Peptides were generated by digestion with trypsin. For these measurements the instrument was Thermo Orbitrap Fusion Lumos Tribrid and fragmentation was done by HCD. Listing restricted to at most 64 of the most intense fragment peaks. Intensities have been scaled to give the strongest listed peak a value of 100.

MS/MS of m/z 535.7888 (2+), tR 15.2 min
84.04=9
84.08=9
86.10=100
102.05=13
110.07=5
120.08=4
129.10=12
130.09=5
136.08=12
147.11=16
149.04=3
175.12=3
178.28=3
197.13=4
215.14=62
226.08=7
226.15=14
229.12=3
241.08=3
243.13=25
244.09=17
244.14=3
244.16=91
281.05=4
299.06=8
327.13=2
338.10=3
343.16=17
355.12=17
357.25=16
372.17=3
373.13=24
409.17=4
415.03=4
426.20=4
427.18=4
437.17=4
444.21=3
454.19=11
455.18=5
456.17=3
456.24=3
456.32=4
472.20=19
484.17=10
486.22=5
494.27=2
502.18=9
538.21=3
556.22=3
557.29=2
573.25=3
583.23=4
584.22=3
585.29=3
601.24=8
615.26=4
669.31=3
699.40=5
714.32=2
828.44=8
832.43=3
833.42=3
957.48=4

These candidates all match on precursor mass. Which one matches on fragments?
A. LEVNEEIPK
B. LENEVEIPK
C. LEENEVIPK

(C)
Totals of matched b and y ions: 9 for A, 9 for B and 12 for C.

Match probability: 99%
Annotated peaks: 84.04 (imm E-H2O); 84.08 (imm K-NH3); 86.10 (imm L/I); 102.05 (imm E); 129.10 (y1-H2O); 130.09 (y1-NH3); 147.11 (y1); 215.14 (a2); 226.08 (int(EN-H2O)); 226.15 (y2-H2O); 229.12 (int(EV)); 243.13 (b2); 244.09 (int(EN)); 244.16 (y2); 343.16 (int(NEV)); 355.12 (int(EEN-H2O)); 357.25 (y3); 372.17 (b3); 373.13 (int(EEN)); 456.24 (int(NEVI)); 456.32 (y4); 472.20 (int(ENEV)); 486.22 (b4); 502.18 (int(EENE)); 615.26 (b5); 699.40 (y6); 714.32 (b6); 828.44 (y7); 957.48 (y8)